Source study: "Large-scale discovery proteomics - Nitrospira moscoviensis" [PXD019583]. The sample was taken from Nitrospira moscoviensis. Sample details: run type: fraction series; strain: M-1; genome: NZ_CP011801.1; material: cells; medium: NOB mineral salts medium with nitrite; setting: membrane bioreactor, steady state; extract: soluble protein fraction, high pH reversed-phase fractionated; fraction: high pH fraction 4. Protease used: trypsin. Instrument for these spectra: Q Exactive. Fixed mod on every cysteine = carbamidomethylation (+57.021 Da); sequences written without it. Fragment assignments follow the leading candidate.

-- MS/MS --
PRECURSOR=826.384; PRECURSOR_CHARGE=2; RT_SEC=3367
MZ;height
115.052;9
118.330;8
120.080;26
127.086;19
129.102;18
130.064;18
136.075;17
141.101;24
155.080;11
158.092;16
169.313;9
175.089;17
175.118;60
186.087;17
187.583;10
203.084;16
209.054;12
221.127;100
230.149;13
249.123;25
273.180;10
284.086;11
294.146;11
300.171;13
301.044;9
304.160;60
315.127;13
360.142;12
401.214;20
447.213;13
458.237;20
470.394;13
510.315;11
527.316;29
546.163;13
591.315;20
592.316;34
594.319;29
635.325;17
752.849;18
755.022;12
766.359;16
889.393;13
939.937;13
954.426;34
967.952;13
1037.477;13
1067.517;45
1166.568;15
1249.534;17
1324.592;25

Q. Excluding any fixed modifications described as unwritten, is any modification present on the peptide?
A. Nope.

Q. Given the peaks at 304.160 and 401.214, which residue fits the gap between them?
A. The gap amounts to 97.054; the matching residue is proline (P) at residue mass 97.053.

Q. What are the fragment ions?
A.
m/z 158.092: a2
m/z 175.118: y1
m/z 186.087: b2
m/z 304.160: y2
m/z 315.127: b3
m/z 360.142: internal-MMP
m/z 401.214: y3
m/z 635.325: y5
m/z 766.359: y6
m/z 954.426: y8
m/z 1067.517: y9
m/z 1166.568: y10

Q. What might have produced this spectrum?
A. NAEGNVLGMMPHPER
How sure: 99%
Could also be: none in contention

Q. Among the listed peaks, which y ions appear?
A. y1, y2, y3, y5, y6, y8, y9 and y10.

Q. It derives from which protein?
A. Phosphoribosylformylglycinamidine synthase subunit PurQ (purQ, A0A0K2G9V6), residues 192 to 206.

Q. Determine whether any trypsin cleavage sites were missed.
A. No.

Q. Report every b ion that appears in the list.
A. b2 and b3.